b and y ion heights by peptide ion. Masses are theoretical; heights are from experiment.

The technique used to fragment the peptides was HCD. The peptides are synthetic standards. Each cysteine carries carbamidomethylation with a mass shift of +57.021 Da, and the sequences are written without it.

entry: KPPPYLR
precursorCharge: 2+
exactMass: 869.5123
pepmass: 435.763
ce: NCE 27
msms:
  742.42: 34  # y(6)
  696.41: 6  # b(6)
  645.37: 95  # y(5)
  583.32: 1  # b(5)
  548.32: 45  # y(4)
  451.27: 1  # y(3)
  371.72: 100  # y(6)++
  348.71: 1  # b(6)++
  323.19: 42  # y(5)++
  274.66: 6  # y(4)++
  226.15: 15  # b(2)
  175.12: 23  # y(1)

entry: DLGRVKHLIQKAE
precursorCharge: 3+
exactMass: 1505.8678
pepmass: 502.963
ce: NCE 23
msms:
  701.42: 44  # y(6)
  680.41: 49  # b(12)++
  669.40: 49  # b(6)
  644.90: 49  # b(11)++
  588.34: 48  # y(5)
  580.85: 17  # b(10)++
  516.82: 26  # b(9)++
  475.25: 27  # y(4)
  460.28: 90  # b(8)++
  419.74: 100  # y(7)++
  403.74: 47  # b(7)++
  351.21: 16  # y(6)++
  229.12: 19  # b(2)
  219.10: 27  # y(2)
  148.06: 81  # y(1)

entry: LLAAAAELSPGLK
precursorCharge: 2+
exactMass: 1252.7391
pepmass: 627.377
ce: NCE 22
msms:
  1107.64: 5  # b(12)
  1027.58: 96  # y(11)
  956.54: 48  # y(10)
  885.50: 72  # y(9)
  840.48: 22  # b(9)
  814.47: 94  # y(8)
  753.45: 23  # b(8)
  743.43: 53  # y(7)
  640.37: 27  # b(7)
  614.39: 38  # y(6)
  570.83: 11  # y(12)++
  514.29: 36  # y(11)++
  511.32: 25  # b(6)
  501.30: 60  # y(5)
  478.77: 4  # y(10)++
  443.26: 8  # y(9)++
  440.29: 51  # b(5)
  414.27: 55  # y(4)
  369.25: 46  # b(4)
  317.22: 2  # y(3)
  298.21: 57  # b(3)
  227.18: 100  # b(2)
  147.11: 9  # y(1)

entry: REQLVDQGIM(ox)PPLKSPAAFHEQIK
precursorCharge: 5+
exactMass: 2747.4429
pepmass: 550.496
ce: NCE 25
msms:
  1127.58: 1  # y(10)
  1040.55: 1  # y(9)
  943.50: 1  # y(8)
  940.51: 15  # y(17)++
  912.00: 1  # y(16)++
  872.46: 1  # y(7)
  855.46: 11  # y(15)++
  811.44: 1  # b(14)++
  801.43: 2  # y(6)
  781.94: 30  # y(14)++
  741.39: 12  # y(20)+++
  741.39: 12  # b(6)
  733.41: 3  # y(13)++
  708.37: 36  # y(19)+++
  670.03: 15  # y(18)+++
  654.36: 3  # y(5)
  628.34: 11  # y(11)++
  627.34: 57  # y(17)+++
  626.36: 26  # b(5)
  608.33: 6  # y(16)+++
  570.64: 19  # y(15)+++
  564.30: 2  # y(10)++
  541.30: 5  # b(14)+++
  527.29: 100  # b(4)
  521.63: 6  # y(14)+++
  520.78: 4  # y(9)++
  517.30: 1  # y(4)
  489.28: 1  # y(13)+++
  472.25: 1  # y(8)++
  463.74: 2  # b(8)++
  436.73: 1  # y(7)++
  419.23: 1  # y(11)+++
  414.21: 38  # b(3)
  401.22: 1  # y(6)++
  388.26: 1  # y(3)
  371.20: 3  # b(6)++
  327.68: 1  # y(5)++
  313.68: 9  # b(5)++
  286.15: 2  # b(2)
  264.15: 5  # b(4)++
  260.20: 1  # y(2)
  207.61: 2  # b(3)++
  147.11: 2  # y(1)

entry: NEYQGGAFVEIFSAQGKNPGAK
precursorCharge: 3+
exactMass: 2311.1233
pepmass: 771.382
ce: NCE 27
msms:
  1346.71: 8  # y(13)
  1217.66: 8  # y(12)
  1104.58: 27  # y(11)
  1035.03: 36  # y(20)++
  970.96: 12  # b(18)++
  957.51: 19  # y(10)
  953.49: 30  # y(19)++
  889.47: 100  # y(18)++
  870.48: 8  # y(9)
  860.95: 16  # y(17)++
  832.44: 8  # y(16)++
  799.44: 8  # y(8)
  796.93: 18  # y(15)++
  671.38: 9  # y(7)
  609.34: 7  # y(12)++
  407.16: 26  # b(3)
  372.22: 10  # y(4)
  244.09: 39  # b(2)
  147.11: 14  # y(1)

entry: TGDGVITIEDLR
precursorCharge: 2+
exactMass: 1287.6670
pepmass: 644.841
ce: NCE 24
msms:
  1187.63: 1  # y(11)
  1130.61: 4  # y(10)
  1114.56: 1  # b(11)
  1015.58: 9  # y(9)
  1001.48: 3  # b(10)
  958.56: 6  # y(8)
  886.45: 1  # b(9)
  859.49: 100  # y(7)
  757.41: 2  # b(8)
  746.40: 67  # y(6)
  645.36: 30  # y(5)
  644.33: 4  # b(7)
  594.32: 1  # y(11)++
  565.81: 1  # y(10)++
  543.28: 15  # b(6)
  532.27: 14  # y(4)
  508.29: 1  # y(9)++
  479.78: 1  # y(8)++
  430.25: 1  # y(7)++
  430.19: 43  # b(5)
  403.23: 4  # y(3)
  331.12: 11  # b(4)
  288.20: 17  # y(2)
  274.10: 12  # b(3)
  175.12: 2  # y(1)
  159.08: 5  # b(2)

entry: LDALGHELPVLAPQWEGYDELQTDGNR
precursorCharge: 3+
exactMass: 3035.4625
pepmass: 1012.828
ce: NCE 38
msms:
  1807.79: 11  # y(15)
  1582.68: 23  # y(13)
  1396.60: 27  # y(12)
  1267.55: 61  # y(11)
  1229.69: 27  # b(12)
  1210.53: 14  # y(10)
  1158.65: 17  # b(11)
  1047.47: 22  # y(9)
  1045.57: 32  # b(10)
  946.50: 10  # b(9)
  932.44: 37  # y(8)
  849.45: 86  # b(8)
  803.40: 22  # y(7)
  736.36: 82  # b(7)
  607.32: 26  # b(6)
  562.26: 26  # y(5)
  473.75: 10  # b(9)++
  461.21: 13  # y(4)
  346.18: 100  # y(3)
  300.16: 13  # b(3)
  229.12: 12  # b(2)
  175.12: 38  # y(1)

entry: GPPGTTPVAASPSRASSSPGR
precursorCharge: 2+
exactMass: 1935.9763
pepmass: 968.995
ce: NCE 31
msms:
  1762.87: 41  # b(20)
  1426.74: 51  # y(15)
  936.48: 40  # b(11)
  904.46: 66  # y(9)
  891.96: 100  # y(19)++
  764.40: 55  # y(16)++
  713.87: 86  # y(15)++
  661.33: 51  # y(7)
  511.25: 41  # b(6)
  416.23: 37  # y(4)
  410.20: 36  # b(5)
  329.19: 60  # y(3)
  175.12: 92  # y(1)
  155.08: 56  # b(2)